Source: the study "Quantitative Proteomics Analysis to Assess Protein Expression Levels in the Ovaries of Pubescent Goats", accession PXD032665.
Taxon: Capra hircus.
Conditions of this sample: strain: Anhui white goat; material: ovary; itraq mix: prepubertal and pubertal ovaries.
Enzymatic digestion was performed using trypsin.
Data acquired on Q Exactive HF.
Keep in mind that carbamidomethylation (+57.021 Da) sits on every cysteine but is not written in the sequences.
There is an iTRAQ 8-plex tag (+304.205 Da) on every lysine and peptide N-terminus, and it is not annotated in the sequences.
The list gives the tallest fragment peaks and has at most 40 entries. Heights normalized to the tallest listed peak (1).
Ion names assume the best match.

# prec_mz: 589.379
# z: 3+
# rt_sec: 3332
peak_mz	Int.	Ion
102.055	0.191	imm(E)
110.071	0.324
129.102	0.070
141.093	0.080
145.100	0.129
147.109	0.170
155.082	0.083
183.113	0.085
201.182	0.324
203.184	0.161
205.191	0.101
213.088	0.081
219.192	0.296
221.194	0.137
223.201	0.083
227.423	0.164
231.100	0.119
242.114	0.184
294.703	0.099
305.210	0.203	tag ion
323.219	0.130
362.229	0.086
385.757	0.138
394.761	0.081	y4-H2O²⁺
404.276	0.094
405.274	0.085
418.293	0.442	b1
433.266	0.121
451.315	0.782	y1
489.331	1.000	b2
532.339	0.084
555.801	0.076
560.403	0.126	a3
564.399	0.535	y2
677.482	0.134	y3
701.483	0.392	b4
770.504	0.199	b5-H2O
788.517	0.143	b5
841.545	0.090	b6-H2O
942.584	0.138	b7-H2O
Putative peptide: LAVISATEILK (99%)
PTMs: only the fixed ones
Calculated mass: 1765.1174 Da
Matched intensity: 56%
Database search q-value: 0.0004
Observed mass: 1765.115 Da
Residues the ladder does not order: V3-I4, A6-E8